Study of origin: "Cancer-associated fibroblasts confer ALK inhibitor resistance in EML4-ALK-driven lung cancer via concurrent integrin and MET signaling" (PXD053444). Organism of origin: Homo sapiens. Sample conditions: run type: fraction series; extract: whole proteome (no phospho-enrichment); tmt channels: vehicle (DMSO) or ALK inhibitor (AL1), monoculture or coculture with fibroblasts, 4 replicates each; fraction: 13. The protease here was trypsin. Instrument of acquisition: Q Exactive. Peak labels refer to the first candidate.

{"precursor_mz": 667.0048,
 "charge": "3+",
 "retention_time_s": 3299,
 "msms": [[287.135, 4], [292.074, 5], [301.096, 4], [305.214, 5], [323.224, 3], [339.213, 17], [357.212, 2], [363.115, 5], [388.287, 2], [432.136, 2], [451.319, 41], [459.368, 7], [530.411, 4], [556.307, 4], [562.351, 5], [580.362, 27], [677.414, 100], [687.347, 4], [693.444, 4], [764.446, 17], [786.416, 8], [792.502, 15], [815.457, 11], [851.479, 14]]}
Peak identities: 287.14 int(SQA), 305.21 tag ion, 339.21 y(3)++, 357.21 b(4)+, 363.12 int(MC[+57.0215]A), 451.32 y(1)+, 556.31 b(6)+, 562.35 y(2)-H2O+, 580.36 y(2)+, 677.41 y(3)+, 687.35 b(7)+, 764.45 y(4)+, 786.42 b(8)+, 851.48 y(5)+
Candidate peptides:
* GVLSQAMVMC[+57.0215]ASSPEK[+304.2071] | 99%
Modified residues: carbamidomethylation on C10 and a TMTpro tag on K16 | Molecular formula: C77[13C]7H144N20[15N]2O27S3 | Theoretical neutral mass: 1997.9909 Da | Error: +0.8 ppm | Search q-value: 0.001 | Organism: Homo sapiens | Neutral mass: 1997.993 Da